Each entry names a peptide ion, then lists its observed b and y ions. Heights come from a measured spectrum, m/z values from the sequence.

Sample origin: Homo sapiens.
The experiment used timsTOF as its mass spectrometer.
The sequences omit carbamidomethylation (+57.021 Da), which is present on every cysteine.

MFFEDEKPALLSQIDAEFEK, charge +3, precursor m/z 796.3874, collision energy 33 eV
279.116 <43> (b_2)
423.224 <86> (y_3)
426.185 <36> (b_3)
490.240 <74> (y_8^2)
533.756 <74> (y_9^2)
548.244 <52> (b_9^2)
552.266 <54> (y_4)
555.227 <53> (b_4)
590.298 <64> (y_10^2)
604.786 <43> (b_10^2)
623.304 <100> (y_5)
646.840 <89> (y_11^2)
661.328 <85> (b_11^2)
704.844 <63> (b_12^2)
738.330 <80> (y_6)
768.874 <58> (b_13^2)
794.933 <34> (y_14^2)
799.297 <22> (b_6)
825.416 <68> (b_14^2)
851.415 <41> (y_7)
859.454 <71> (y_15^2)
882.929 <37> (b_15^2)
916.967 <79> (y_16^2)
927.392 <49> (b_7)
979.473 <56> (y_8)
981.489 <57> (y_17^2)
982.969 <36> (b_17^2)
1055.023 <83> (y_18^2)
1056.503 <17> (b_18^2)
1066.505 <51> (y_9)
1095.482 <28> (b_9)
1128.557 <29> (y_19^2)
1179.589 <46> (y_10)
1208.566 <43> (b_10)
1321.650 <43> (b_11)
1408.682 <16> (b_12)

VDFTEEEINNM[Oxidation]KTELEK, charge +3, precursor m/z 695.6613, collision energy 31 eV
215.103 <82> (b_2)
362.171 <72> (b_3)
518.282 <61> (y_4)
561.777 <100> (y_9^2)
592.261 <60> (b_5)
618.319 <57> (y_10^2)
619.330 <32> (y_5)
682.840 <70> (y_11^2)
747.361 <49> (y_12^2)
811.883 <60> (y_13^2)
862.406 <53> (y_14^2)
935.941 <40> (y_15^2)
993.454 <49> (y_16^2)
1122.546 <23> (y_9)
1235.630 <47> (y_10)

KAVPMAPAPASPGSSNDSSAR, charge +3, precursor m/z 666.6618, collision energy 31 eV
299.208 <18> (b_3)
396.261 <28> (b_4)
420.220 <28> (y_4)
440.691 <37> (y_9^2)
489.218 <100> (y_10^2)
535.247 <9> (y_5)
598.338 <24> (b_6)
616.779 <20> (y_13^2)
649.290 <21> (y_6)
736.322 <20> (y_7)
736.342 <34> (y_16^2)
766.428 <29> (b_8)
823.354 <24> (y_8)
850.389 <41> (y_18^2)
880.375 <25> (y_9)
934.518 <34> (b_10)
977.428 <34> (y_10)
1021.550 <23> (b_11)
1064.460 <12> (y_11)
1175.624 <15> (b_13)

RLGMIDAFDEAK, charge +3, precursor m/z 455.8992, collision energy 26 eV
218.150 <69> (y_2)
327.214 <65> (b_3)
347.193 <37> (y_3)
458.254 <68> (b_4)
462.219 <53> (y_4)
520.242 <44> (y_9^2)
571.338 <49> (b_5)
609.288 <100> (y_5)
610.292 <41> (b_11^2)
680.325 <58> (y_6)
686.365 <68> (b_6)
757.403 <56> (b_7)
795.352 <48> (y_7)
908.436 <33> (y_8)
1019.498 <26> (b_9)

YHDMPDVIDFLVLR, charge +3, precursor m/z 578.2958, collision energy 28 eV
387.271 <37> (y_3)
416.156 <30> (b_3)
547.197 <29> (b_4)
647.424 <100> (y_5)
759.277 <46> (b_6)
762.451 <26> (y_6)
858.345 <82> (b_7)
875.535 <45> (y_7)
971.429 <37> (b_8)
1086.456 <22> (b_9)

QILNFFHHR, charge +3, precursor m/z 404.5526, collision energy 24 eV
312.178 <77> (y_2)
372.190 <88> (y_5^2)
429.212 <90> (y_6^2)
449.237 <100> (y_3)
519.269 <65> (b_8^2)
542.296 <94> (y_8^2)
596.305 <53> (y_4)
743.374 <44> (y_5)
857.417 <73> (y_6)
970.501 <48> (y_7)